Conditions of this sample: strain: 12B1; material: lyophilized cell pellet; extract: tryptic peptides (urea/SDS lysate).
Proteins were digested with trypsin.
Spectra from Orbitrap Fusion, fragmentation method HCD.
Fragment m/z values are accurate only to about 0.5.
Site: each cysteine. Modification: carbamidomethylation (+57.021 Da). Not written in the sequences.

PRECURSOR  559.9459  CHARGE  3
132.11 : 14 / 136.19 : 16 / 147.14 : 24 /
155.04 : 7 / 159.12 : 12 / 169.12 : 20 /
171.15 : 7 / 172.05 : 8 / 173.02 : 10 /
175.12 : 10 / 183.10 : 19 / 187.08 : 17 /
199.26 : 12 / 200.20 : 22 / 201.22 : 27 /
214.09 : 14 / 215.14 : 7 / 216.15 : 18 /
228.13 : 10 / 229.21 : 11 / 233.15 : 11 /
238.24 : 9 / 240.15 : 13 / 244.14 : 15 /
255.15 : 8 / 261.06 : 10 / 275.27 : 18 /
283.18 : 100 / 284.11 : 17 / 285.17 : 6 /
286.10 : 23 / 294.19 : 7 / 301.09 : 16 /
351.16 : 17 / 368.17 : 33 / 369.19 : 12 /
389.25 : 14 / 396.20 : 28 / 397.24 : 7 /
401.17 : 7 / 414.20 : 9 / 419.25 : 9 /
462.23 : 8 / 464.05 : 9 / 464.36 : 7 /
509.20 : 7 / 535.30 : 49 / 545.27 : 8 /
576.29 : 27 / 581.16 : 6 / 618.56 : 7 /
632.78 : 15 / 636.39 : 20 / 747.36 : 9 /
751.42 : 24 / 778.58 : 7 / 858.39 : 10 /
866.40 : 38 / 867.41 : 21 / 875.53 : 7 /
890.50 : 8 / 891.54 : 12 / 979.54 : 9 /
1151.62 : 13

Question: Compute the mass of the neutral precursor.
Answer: 1676.816 Da [(m/z − 1.00728) × 3].

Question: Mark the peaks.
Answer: 147.14 is y1 +K, 275.27 is y2 +K, 535.30 is y4 +PY, 636.39 is y5 +T, 751.42 is y6 +D, 866.40 is y7 +D, 979.54 is y8 +L, 1151.62 is y10 +GD, 576.29 is y10^2, 632.78 is y11^2 +L, 187.08 is b2 +EG, 301.09 is b3 +N, 414.20 is b4 +L, 464.36 is b9^2, 169.12 is b2-18, 283.18 is b3-18, 396.20 is b4-18, 509.20 is b5-18, 159.12 is a2, 136.19 is imm. Y, 867.41 is y7 13C

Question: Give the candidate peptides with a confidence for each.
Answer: EGNLLGDLDDTPYKK
Posterior probability: 99%

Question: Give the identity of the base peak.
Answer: The peak at m/z 283.18 comes from b3-18, that is, the first 3 residues (EGN), charge 1+ after loss of water.

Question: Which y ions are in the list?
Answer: y1, y2, y4, y5, y6, y7, y8, y10 and y11.